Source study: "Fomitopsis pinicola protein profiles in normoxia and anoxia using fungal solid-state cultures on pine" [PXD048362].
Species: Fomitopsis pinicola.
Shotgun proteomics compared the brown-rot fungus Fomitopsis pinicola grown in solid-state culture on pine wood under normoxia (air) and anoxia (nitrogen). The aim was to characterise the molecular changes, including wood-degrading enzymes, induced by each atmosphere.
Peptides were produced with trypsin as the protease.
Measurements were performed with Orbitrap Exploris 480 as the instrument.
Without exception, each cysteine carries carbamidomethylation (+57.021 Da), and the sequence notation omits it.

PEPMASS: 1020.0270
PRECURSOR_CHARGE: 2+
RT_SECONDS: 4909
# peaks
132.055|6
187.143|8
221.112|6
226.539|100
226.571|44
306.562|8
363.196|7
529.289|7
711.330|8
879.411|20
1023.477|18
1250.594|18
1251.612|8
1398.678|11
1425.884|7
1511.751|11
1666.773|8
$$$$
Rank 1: TLTNVLFGGIGSPAAQSDYK
Certainty: 0.90
PTMs: none
Chemical formula: C91H143N23O30
Monoisotopic mass: 2038.0371 Da
Precursor mass error: +1.1 ppm
Fragment annotation:
y6 711.33
y8 879.41
y10 1023.48
y13 1250.59
b5 529.29
a2 187.14